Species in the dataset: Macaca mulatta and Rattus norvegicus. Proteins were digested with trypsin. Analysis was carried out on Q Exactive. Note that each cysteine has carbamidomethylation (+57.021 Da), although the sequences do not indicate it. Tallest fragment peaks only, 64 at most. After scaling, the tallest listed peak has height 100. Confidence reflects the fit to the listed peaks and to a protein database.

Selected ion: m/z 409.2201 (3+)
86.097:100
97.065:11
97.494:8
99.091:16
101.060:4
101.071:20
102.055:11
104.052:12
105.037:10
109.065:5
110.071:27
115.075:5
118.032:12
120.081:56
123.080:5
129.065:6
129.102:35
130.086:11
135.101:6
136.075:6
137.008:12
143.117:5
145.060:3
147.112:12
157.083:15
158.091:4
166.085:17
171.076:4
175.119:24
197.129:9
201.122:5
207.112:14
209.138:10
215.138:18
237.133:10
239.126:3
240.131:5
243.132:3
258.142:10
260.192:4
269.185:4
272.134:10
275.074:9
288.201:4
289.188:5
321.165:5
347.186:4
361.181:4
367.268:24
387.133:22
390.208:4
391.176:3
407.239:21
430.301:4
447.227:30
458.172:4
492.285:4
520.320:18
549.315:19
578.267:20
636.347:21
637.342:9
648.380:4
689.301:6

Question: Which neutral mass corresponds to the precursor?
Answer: 1224.638 Da, calculated as (m/z − 1.00728) × 3.

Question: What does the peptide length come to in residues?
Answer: It contains 11 residues.

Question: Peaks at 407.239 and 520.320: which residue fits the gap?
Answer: Observed difference: 113.081. Matching residue: leucine or isoleucine (L/I). Residue mass: 113.084.

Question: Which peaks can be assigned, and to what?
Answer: 175.119 y1, 390.208 y3, 447.227 y4, 578.267 y5, 237.133 b2, 407.239 b4, 520.320 b5, 648.380 b6, 158.091 y1-NH3, 272.134 y2-NH3, 689.301 y6-NH3, 209.138 a2, 86.097 Imm-L/I, 101.071 Imm-Q, 104.052 Imm-M, 110.071 Imm-H

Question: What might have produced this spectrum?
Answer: HVIGLQMGTNR
Certainty: very high, 99%
Runners-up: n/a

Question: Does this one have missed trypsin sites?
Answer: Zero.